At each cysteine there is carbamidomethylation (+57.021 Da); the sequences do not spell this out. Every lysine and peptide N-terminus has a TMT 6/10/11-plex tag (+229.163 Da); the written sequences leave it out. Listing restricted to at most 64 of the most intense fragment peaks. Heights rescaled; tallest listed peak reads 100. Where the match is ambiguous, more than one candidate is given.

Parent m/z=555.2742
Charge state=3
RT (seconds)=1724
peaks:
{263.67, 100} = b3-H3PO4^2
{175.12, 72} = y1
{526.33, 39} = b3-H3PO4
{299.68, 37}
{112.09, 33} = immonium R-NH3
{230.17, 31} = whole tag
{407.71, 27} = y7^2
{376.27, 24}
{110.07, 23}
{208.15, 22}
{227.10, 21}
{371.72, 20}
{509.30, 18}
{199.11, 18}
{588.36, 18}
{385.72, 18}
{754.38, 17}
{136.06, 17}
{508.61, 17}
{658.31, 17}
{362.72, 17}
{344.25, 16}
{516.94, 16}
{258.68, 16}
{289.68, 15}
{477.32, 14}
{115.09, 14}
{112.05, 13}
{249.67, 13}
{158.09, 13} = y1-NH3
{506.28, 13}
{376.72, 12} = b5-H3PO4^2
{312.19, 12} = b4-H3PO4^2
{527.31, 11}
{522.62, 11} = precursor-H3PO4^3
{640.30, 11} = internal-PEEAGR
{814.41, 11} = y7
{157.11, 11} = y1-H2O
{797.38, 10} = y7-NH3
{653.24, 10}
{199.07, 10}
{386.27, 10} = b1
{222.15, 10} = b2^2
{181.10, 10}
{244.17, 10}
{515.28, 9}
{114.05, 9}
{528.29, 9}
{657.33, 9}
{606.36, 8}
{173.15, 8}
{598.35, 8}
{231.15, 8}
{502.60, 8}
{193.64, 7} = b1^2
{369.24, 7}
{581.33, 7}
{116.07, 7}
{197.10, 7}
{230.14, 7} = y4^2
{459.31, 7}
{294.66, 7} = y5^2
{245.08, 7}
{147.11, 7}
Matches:
1. RGT(+79.97)PEPEEAGRR (0.99)
Elemental formula: C62[13C]4H112N22[15N]O25P
Intensity explained: 42%
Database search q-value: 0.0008
Source protein: Zinc finger and BTB domain-containing protein 47 (ZBTB47, Q9UFB7)
Protein's organism: Homo sapiens
Stretches of unproven order: T3-E5, P6-E7, A9-R11

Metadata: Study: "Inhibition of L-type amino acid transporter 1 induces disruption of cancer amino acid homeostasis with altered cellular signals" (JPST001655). Sample: Homo sapiens. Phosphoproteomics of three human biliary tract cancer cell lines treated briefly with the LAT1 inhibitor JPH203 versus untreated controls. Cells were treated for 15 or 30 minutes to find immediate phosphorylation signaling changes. The sample: material: biliary tract cancer cells; strain: KKU-100; time: 15 min; extract: Fe(III)-IMAC phosphopeptide enrichment. Proteins were subjected to digestion with trypsin. Instrument for these spectra: Q Exactive.